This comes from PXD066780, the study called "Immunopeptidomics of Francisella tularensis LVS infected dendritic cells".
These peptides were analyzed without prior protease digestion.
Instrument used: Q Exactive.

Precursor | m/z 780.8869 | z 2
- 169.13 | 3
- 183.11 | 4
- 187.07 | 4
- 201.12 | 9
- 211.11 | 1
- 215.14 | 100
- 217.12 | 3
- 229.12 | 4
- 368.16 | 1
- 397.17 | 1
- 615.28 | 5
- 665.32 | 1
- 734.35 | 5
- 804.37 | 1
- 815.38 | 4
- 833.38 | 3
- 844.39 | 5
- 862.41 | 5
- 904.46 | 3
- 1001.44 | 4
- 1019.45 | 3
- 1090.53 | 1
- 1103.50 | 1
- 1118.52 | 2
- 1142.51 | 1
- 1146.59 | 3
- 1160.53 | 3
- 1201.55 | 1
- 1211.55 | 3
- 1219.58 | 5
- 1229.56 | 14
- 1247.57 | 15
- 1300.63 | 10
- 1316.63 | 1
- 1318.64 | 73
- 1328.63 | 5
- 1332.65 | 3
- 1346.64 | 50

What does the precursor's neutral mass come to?
1559.759 Da, the result of (m/z minus 1.00728) times 2.

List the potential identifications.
{"EVGEYRQPSGGSVPV": "very high"}

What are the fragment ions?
{"internal-GE": 187.07, "a(2)": 201.12, "b(2)-H2O": 211.11, "y(2)": 215.14, "b(2)": 229.12, "b(4)-H2O": 397.17, "b(12)-H2O++": 615.28, "b(6)": 734.35, "b(7)-H2O": 844.39, "b(7)": 862.41, "b(10)": 1103.50, "b(11)-H2O": 1142.51, "y(11)": 1146.59, "b(11)": 1160.53, "a(12)": 1219.58, "b(12)-H2O": 1229.56, "b(12)": 1247.57, "a(13)": 1318.64, "b(13)-H2O": 1328.63, "y(13)": 1332.65, "b(13)": 1346.64}

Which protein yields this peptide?
Low affinity immunoglobulin gamma Fc region receptor II (Fcgr2, P08101, Mus musculus), residues 260 to 274; number of other genes with the same peptide: 1.

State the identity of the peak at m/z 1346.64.
The identity of the m/z 1346.64 peak is b(13): the first 13 residues (EVGEYRQPSGGSV), charge 1+.

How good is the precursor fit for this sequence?
The calculated m/z is 780.8863, so the error is +0.8 ppm.